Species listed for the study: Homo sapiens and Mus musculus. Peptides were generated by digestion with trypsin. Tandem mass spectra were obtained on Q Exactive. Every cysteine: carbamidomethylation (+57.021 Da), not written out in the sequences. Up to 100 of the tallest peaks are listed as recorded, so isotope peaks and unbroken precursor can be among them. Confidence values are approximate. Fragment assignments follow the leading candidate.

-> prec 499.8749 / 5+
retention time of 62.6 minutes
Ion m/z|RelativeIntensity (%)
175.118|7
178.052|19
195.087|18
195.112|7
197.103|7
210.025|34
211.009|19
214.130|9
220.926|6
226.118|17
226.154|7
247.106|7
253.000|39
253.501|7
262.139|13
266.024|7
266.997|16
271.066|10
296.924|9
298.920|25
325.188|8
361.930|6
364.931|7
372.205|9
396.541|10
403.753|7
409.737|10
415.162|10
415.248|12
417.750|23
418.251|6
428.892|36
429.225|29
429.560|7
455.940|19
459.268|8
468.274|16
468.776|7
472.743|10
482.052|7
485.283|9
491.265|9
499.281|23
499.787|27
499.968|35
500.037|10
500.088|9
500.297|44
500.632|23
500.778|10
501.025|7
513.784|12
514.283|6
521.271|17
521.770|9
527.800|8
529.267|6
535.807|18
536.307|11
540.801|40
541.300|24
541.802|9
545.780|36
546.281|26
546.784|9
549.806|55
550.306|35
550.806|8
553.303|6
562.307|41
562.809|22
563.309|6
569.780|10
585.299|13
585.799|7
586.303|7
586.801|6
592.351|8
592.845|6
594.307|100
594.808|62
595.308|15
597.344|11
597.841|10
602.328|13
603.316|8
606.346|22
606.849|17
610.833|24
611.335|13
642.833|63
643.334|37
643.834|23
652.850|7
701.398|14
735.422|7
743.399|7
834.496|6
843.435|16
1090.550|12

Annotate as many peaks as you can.
m/z 262.139: y2
m/z 1090.550: y9
m/z 545.780: y9++
m/z 594.307: y10++
m/z 396.541: y10+++
m/z 642.833: y11++
m/z 428.892: y11+++
m/z 214.130: b2
m/z 735.422: b7
m/z 834.496: b8
m/z 417.750: b8++
m/z 549.806: b10++
m/z 606.346: b11++
m/z 513.784: y9-CH4SO++
m/z 562.307: y10-CH4SO++
m/z 585.299: y10-H2O++
m/z 610.833: y11-CH4SO++
m/z 197.103: b2-NH3
m/z 540.801: b10-H2O++
m/z 597.344: b11-H2O++
m/z 195.112: internal-PP
m/z 226.118: internal-PQ
m/z 226.154: internal-PK
m/z 325.188: internal-PQV
m/z 418.251: b8++ isotope
m/z 429.225: y11+++ isotope
m/z 429.560: y11+++ 2nd isotope
m/z 514.283: y9-CH4SO++ isotope
m/z 541.300: b10-H2O++ isotope
m/z 541.802: b10-H2O++ 2nd isotope
m/z 546.281: y9++ isotope
m/z 546.784: y9++ 2nd isotope
m/z 550.306: b10++ isotope
m/z 550.806: b10++ 2nd isotope
m/z 562.809: y10-CH4SO++ isotope
m/z 563.309: y10-CH4SO++ 2nd isotope
m/z 585.799: y10-H2O++ isotope
m/z 586.303: y10-H2O++ 2nd isotope
m/z 586.801: y10-H2O++ 3rd isotope
m/z 594.808: y10++ isotope
m/z 595.308: y10++ 2nd isotope
m/z 597.841: b11-H2O++ isotope
m/z 606.849: b11++ isotope
m/z 611.335: y11-CH4SO++ isotope
m/z 643.334: y11++ isotope
m/z 643.834: y11++ 2nd isotope

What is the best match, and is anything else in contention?
GRPKAPQVYTIPPPKEQM(ox)AKDK [firm]